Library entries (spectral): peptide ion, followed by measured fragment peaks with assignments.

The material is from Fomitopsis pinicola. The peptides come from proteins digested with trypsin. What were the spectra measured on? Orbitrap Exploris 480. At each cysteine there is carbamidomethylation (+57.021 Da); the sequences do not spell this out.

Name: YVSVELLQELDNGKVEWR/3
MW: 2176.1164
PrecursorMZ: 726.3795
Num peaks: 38
129.102 49
136.076 390 imm. Y
159.114 72
175.120 40 y(1)
187.109 95
187.144 129
215.138 99
226.551 999
229.118 58
235.144 378 a(2)
242.151 55
263.141 74 b(2)
299.062 77
316.150 115 internal SVE
332.162 55 b(3)-H2O
361.197 114 y(2)
429.235 65 internal SVEL
490.245 57 y(3)
589.316 48 y(4)
596.860 38
610.331 55
641.409 63
743.904 61
744.390 53
800.426 69 y(13) 2+
888.465 56 y(7)
898.503 58
957.989 52 y(16) 2+
1003.500 97 y(8)
1004.482 61
1025.584 122
1117.609 47
1245.612 65 y(10)
1246.642 48
1373.680 60 y(11)
1374.662 80
1384.674 58
1807.434 44
P(correct): 0.99

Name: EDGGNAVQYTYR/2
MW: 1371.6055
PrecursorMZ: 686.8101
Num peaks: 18
175.120 129 y(1)
199.070 76
215.188 54
226.550 999
227.066 107 b(2)-H2O
438.967 63
439.229 84 y(3)
472.801 59
526.191 166 b(6)-H2O
565.178 67
602.291 104 y(4)
679.289 71
713.330 85 y(5)-NH3
730.354 399 y(5)
829.419 391 y(6)
900.451 173 y(7)
1014.489 78 y(8)
1128.528 99 y(10)
P(correct): 0.99